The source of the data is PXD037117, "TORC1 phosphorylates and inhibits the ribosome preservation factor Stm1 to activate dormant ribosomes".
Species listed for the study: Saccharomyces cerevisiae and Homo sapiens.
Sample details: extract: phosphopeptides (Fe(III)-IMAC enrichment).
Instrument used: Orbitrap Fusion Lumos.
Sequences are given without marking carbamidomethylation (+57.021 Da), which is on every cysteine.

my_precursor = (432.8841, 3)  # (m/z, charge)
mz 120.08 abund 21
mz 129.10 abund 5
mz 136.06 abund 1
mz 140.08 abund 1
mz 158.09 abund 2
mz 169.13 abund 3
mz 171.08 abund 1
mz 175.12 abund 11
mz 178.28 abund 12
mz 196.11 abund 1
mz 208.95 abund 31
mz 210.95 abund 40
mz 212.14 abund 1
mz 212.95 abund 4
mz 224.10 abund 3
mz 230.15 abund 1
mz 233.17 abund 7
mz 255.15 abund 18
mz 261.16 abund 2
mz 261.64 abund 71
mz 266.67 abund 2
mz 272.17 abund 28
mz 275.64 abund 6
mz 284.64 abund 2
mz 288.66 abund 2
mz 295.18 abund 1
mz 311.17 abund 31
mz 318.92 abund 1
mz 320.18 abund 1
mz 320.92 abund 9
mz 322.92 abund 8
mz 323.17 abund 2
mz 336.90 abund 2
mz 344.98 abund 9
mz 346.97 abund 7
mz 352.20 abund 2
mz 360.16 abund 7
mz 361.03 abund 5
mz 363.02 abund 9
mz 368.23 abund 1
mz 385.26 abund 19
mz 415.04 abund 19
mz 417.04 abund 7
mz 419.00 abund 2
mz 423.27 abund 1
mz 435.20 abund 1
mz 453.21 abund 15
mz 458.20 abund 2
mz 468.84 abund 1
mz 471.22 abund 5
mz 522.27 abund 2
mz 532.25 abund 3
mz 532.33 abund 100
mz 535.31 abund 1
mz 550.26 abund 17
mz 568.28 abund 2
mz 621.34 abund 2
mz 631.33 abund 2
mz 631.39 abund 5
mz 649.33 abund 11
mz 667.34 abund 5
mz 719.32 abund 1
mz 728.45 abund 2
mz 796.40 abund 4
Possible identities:
#1 ESKGS[Phospho]PVFLPR: 90%
#2 ES[Phospho]KGSPVFLPR: 10%
Error: +2.3 ppm
Share of listed intensity explained: 37%
Bonds covered: 6 of 10
Peak assignments, assuming the first: 175.12 = y1, 272.17 = y2, 385.26 = y3, 532.33 = y4, 266.67 = y4++, 631.39 = y5, 728.45 = y6, 158.09 = y1-NH3, 255.15 = y2-NH3, 368.23 = y3-NH3, 535.31 = y10-H3PO4++, 471.22 = b5-H3PO4, 568.28 = b6-H3PO4, 284.64 = b6-H3PO4++, 667.34 = b7-H3PO4, 120.08 = F immonium